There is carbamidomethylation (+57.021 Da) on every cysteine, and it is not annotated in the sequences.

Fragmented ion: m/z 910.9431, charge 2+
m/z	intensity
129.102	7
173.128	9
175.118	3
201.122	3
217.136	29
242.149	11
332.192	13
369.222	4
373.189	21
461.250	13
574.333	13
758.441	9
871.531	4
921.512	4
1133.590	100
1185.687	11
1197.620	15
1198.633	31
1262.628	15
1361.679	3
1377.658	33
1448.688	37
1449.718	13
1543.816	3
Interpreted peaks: 175.118 [y1] | 461.250 [y4] | 574.333 [y5] | 921.512 [y8] | 1133.590 [y10] | 1262.628 [y11] | 1377.658 [y12] | 1448.688 [y13] | 373.189 [b3] | 217.136 [a2] | 242.149 [internal LQ]
First choice: MLQADEPDTFVLATNR
Confidence: 0.99
PTMs: none
Formula: C78H125N21O27S
Calculated monoisotopic mass: 1819.8774 Da
Precursor error: -3.2 ppm
Bond coverage: 8 of 15
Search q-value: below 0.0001
Protein's organism: Pseudomonas putida
Observed mass: 1819.872 Da
Residues the ladder does not order: M1-Q3, P7-D8, T9-V11, A13-N15

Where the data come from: Species sampled: Pseudomonas putida KT2440. Experimental condition: strain: PaW85 (KT2440 isogenic); material: whole cells; genotype: rluA deletion; medium: M9 glucose + casamino acids; time: mid-log phase. The protein sample was treated with trypsin for digestion. The instrument was LTQ Orbitrap XL.